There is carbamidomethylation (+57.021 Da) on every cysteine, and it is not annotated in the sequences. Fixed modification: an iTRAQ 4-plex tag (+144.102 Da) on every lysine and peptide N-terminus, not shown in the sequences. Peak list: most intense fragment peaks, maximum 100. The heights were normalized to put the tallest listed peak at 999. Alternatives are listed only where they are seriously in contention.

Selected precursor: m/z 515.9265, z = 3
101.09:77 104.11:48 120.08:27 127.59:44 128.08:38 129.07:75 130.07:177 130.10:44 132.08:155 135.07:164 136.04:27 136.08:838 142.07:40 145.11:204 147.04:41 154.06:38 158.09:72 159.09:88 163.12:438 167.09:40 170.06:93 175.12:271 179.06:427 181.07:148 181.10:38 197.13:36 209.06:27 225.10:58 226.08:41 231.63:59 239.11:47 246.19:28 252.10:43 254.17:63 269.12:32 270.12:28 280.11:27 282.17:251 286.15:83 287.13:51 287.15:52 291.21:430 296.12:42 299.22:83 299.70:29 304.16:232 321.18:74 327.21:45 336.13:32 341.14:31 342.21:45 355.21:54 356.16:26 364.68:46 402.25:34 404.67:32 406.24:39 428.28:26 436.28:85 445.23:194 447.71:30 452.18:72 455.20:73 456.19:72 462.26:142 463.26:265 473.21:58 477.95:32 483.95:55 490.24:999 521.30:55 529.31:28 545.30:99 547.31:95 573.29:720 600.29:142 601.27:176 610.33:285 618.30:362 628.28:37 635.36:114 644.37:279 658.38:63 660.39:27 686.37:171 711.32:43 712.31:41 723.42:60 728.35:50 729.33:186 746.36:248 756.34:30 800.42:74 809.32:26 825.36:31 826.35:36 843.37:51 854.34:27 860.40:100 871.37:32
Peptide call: HYQINQQWER
Estimated confidence: 0.99
Mass error: -1.9 ppm
Share of listed intensity explained: 51%
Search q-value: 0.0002
Source protein: Fibronectin (FN1, P02751)
Residues: 58-67
Taxon: Homo sapiens
Precursor neutral mass: 1544.758 Da
Stretches of unproven order: none
Peaks accounted for: 175.12 y1 | 304.16 y2 | 490.24 y3 | 618.30 y4 | 746.36 y5 | 860.40 y6 | 282.17 b1 | 445.23 b2 | 573.29 b3 | 287.15 b3^2+ | 686.37 b4 | 800.42 b5 | 158.09 y1-NH3 | 286.15 y2-H2O | 287.13 y2-NH3 | 473.21 y3-NH3 | 600.29 y4-H2O | 601.27 y4-NH3 | 728.35 y5-H2O | 729.33 y5-NH3 | 364.68 y5-H2O^2+ | 843.37 y6-NH3 | 254.17 a1 | 545.30 a3 | 658.38 a4 | 136.08 Y immonium | 159.09 W immonium | 145.11 whole tag

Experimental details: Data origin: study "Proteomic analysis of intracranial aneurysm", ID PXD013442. The specimen is from Homo sapiens. Recorded for this sample: material: brain vessel tissue; groups in itraq mix: control and three intracranial aneurysm subgroups (pooled). The sample was digested using trypsin. Fragmentation: HCD; instrument: LTQ Orbitrap.